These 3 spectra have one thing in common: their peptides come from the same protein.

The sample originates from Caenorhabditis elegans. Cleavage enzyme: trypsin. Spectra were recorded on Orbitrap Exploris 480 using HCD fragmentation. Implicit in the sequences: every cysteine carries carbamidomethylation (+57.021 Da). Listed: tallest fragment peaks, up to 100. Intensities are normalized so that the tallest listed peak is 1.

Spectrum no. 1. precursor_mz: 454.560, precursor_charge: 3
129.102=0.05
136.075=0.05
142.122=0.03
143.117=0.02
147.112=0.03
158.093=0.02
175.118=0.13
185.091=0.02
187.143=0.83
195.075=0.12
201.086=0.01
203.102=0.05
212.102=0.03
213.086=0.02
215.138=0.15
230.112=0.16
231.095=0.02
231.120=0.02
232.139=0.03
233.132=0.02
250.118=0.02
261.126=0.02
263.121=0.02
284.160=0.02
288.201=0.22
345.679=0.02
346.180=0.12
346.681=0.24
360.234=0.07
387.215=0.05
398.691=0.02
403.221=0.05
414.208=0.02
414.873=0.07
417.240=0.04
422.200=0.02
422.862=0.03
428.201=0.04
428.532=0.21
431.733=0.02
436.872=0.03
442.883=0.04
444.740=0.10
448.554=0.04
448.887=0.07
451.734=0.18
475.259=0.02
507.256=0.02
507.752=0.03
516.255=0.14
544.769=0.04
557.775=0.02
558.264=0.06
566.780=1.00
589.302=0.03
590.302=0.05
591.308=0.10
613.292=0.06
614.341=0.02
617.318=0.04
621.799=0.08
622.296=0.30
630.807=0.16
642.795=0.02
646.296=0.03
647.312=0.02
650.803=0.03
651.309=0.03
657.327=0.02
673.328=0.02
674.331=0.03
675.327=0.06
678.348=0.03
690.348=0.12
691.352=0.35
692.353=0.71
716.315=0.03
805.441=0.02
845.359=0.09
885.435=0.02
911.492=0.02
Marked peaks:
175.118  y1 +R
288.201  y2 +I
417.240  y3 +E
617.318  y5 +AE
387.215  y6²⁺ +R
451.734  y7²⁺ +E
516.255  y8²⁺ +E
566.780  y9²⁺ +T
630.807  y10²⁺ +Q
230.112  b2 +TQ
158.093  y1-NH3
885.435  y7-NH3
557.775  y9-H2O²⁺
558.264  y9-NH3²⁺
621.799  y10-H2O²⁺
622.296  y10-NH3²⁺
212.102  b2-H2O
213.086  b2-NH3
448.554  prec-H2O³⁺
Possible identities:
  TQTEERAEEIR (prob. 0.99)

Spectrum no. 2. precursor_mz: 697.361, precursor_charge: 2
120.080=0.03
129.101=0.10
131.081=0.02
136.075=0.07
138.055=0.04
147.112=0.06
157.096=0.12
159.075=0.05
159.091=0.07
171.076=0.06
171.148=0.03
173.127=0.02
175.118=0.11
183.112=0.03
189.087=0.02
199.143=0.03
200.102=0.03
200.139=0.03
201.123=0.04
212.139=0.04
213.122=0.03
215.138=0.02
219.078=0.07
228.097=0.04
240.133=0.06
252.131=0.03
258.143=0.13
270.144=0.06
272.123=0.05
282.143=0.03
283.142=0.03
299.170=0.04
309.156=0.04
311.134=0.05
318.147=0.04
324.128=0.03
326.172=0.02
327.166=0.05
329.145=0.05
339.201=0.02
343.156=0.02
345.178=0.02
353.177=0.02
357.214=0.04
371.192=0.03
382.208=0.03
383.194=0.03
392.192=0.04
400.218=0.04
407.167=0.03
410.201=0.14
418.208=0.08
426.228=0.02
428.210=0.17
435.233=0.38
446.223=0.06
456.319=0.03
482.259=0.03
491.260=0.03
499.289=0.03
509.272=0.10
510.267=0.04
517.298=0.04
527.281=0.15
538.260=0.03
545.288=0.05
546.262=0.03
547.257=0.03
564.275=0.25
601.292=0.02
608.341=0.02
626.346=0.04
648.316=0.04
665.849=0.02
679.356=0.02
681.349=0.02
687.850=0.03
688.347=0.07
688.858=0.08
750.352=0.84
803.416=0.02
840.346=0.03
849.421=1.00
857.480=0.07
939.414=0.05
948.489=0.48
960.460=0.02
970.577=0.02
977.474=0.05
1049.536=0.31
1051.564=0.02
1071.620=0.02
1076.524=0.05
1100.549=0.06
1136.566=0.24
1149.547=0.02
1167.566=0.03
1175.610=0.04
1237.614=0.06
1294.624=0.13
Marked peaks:
175.118  y1 +R
435.233  y3 +PY
564.275  y4 +E
750.352  y5 +W
849.421  y6 +V
948.489  y7 +V
1049.536  y8 +T
1136.566  y9 +S
1237.614  y10 +T
1294.624  y11 +G
157.096  b2 +VG
258.143  b3 +T
345.178  b4 +S
446.223  b5 +T
545.288  b6 +V
418.208  y3-NH3
546.262  y4-H2O
240.133  b3-H2O
327.166  b4-H2O
428.210  b5-H2O
527.281  b6-H2O
626.346  b7-H2O
129.101  a2
517.298  a6
688.347  prec-H2O²⁺
131.081  internal-GT-CO
159.075  internal-GT
171.076  internal-TS-H2O
171.148  internal-VV-CO
173.127  internal-TV-CO
183.112  internal-TV-H2O
189.087  internal-TS
199.143  internal-VV
201.123  internal-TV
136.075  Y immonium
159.091  W immonium
Possible identities:
  VGTSTVVWEPYR (prob. 0.99)

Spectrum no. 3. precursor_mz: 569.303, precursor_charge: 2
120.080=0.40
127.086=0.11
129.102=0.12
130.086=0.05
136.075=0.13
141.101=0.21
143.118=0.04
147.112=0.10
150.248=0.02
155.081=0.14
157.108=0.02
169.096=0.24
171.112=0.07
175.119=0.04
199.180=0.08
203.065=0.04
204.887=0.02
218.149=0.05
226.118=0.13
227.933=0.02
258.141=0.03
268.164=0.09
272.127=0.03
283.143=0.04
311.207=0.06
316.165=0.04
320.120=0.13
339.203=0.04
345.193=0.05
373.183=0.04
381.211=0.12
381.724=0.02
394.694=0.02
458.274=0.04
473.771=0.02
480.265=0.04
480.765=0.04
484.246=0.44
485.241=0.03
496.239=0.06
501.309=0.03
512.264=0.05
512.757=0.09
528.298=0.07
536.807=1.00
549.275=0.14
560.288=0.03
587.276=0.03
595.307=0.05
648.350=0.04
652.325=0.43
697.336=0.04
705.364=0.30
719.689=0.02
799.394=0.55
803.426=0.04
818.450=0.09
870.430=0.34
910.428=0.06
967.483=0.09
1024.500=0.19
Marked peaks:
147.112  y1 +K
218.149  y2 +A
381.211  y3 +Y
496.239  y4 +D
595.307  y5 +V
652.325  y6 +G
799.394  y7 +F
870.430  y8 +A
967.483  y9 +P
484.246  y9²⁺
1024.500  y10 +G
512.757  y10²⁺
171.112  b2 +LG
268.164  b3 +P
339.203  b4 +A
129.102  y1-H2O
130.086  y1-NH3
143.118  a2
311.207  a4
560.288  prec-H2O²⁺
127.086  internal-GP-CO
141.101  internal-PA-CO
155.081  internal-GP
169.096  internal-PA
226.118  internal-GPA
316.165  internal-PAF
373.183  internal-GPAF
587.276  internal-PAFGVD
120.080  F immonium
136.075  Y immonium
Possible identities:
  LGPAFGVDYAK (prob. 0.99)

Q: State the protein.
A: Cohesin subunit scc-3 (scc-3, Q19555).

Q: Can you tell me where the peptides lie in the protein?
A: TQTEERAEEIR (299-309), LGPAFGVDYAK (959-969), VGTSTVVWEPYR (1033-1044).

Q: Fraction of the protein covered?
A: 34 of 1096 residues; coverage 3%.